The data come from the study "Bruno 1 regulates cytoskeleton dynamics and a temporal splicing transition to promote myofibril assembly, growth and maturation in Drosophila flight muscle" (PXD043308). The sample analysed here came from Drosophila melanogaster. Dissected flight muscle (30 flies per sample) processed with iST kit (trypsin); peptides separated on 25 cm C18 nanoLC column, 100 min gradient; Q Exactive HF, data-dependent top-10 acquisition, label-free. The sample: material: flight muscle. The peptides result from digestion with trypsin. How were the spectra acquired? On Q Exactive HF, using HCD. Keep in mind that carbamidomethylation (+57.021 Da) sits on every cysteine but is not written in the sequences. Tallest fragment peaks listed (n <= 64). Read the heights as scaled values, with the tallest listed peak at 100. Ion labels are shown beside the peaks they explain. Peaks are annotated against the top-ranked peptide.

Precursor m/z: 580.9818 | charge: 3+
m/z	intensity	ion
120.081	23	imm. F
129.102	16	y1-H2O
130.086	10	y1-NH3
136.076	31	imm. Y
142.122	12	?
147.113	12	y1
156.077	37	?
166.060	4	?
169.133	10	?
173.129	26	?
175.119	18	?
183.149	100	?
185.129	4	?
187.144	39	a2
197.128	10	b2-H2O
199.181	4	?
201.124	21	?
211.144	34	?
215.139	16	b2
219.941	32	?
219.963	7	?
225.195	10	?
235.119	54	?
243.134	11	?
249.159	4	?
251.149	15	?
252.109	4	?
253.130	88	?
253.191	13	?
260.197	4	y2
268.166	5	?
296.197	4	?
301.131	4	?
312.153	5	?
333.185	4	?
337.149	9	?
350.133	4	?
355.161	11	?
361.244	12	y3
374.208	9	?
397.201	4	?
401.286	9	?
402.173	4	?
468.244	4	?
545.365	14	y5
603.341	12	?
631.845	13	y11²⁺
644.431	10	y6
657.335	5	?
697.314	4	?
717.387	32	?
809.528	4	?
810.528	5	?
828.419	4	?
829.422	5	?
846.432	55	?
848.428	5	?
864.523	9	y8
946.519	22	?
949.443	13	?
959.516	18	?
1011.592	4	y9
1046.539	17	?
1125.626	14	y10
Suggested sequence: ITTYHNFGYVALTIK
Certainty: high
Modified residues: none
Chemical formula: C83H125N19O22
Theoretical neutral mass: 1739.9247 Da
Error: -0.6 ppm
Matched intensity: 23%
Backbone bonds with an ion: 10 of 14
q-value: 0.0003
Source protein: Titin (sls, Q9I7U4)
Protein positions: 939-953
Taxon: Drosophila melanogaster
Order taken from the database: I1-T2, T3-Y4, G8-Y9, A11-L12
Apparently also in the isolation window: LSIENSDLLR (2+), giving 175.119 [y1] | 201.124 [b2] | 401.286 [y3] | 603.341 [y5] | 717.387 [y6] | 846.432 [y7] | 959.516 [y8]